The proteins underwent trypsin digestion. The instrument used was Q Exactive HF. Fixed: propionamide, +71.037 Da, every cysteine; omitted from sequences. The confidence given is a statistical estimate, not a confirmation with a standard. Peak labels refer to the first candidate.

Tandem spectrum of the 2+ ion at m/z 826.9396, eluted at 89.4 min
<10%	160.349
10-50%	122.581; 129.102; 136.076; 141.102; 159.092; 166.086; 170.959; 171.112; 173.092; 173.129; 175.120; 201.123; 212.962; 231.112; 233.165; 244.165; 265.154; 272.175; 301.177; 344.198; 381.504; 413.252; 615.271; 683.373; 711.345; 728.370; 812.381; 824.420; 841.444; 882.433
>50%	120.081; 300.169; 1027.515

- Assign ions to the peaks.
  {"y1": 166.086, "y2": 265.154, "b2": 300.169, "b3": 413.252, "b7": 728.370, "b8": 841.444, "b10": 1027.515, "b7-NH3": 711.345, "b8-NH3": 824.420, "a2": 272.175, "internal GL": 171.112, "internal IS-CO": 173.129, "internal IS": 201.123, "imm. F": 120.081, "imm. W": 159.092}

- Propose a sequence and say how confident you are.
  1) IWISNGGLADIFTVF (99%)

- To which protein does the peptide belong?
  Very long-chain specific acyl-CoA dehydrogenase, mitochondrial (ACADVL, P48818), residues 248 to 262.

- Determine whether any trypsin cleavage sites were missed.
  Zero.

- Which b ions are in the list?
  b2, b3, b7, b8 and b10.

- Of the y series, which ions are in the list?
  y1 and y2.